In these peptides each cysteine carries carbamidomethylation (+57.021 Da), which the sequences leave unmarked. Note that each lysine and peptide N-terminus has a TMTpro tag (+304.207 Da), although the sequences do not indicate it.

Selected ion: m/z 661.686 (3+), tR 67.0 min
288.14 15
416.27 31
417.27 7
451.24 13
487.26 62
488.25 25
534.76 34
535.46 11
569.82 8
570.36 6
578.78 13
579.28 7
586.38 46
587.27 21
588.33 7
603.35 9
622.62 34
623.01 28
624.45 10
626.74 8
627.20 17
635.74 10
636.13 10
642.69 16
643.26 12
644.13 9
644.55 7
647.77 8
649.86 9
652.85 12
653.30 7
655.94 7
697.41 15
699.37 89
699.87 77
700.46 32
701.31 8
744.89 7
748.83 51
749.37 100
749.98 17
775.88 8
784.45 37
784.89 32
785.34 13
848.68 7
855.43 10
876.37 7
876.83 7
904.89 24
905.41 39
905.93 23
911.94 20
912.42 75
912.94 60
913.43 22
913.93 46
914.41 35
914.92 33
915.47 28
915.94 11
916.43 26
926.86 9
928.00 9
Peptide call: YTQSAGDEQLVAQLR
How sure: very strong
PTMs: only the fixed ones
Chemical formula: C79[13C]7H140N22[15N]2O29
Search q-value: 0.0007
Protein match: DUF676 domain-containing protein (KY5_3666, A0A291QB45)
Taxon: Streptomyces formicae
Precursor neutral mass: 1982.036 Da
Specificity: one end was not made by the enzyme
Labelled peaks: 288.14: y2, 416.27: y3, 417.27: y3 13C, 487.26: y4, 488.25: y4 13C, 569.82: b8-H2O 2+, 578.78: b8 2+, 586.38: y5, 587.27: y5 13C, 642.69: b9 2+, 655.94: parent-H2O 3+, 697.41: b3, 699.37: y6 or b10 2+, 748.83: b11 2+, 784.89: b12 2+, 848.68: b13 2+, 855.43: b5, 905.41: b14 2+, 912.42: b6

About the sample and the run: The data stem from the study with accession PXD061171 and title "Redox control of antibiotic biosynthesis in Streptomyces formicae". Species sampled: Streptomyces formicae. Conditions of this sample: material: whole-cell biomass; medium: SFM agar; time: 5 days growth. The digesting enzyme was trypsin. Which instrument and fragmentation? Orbitrap Eclipse and CID. The fragment scans are low resolution (about ±0.5 m/z).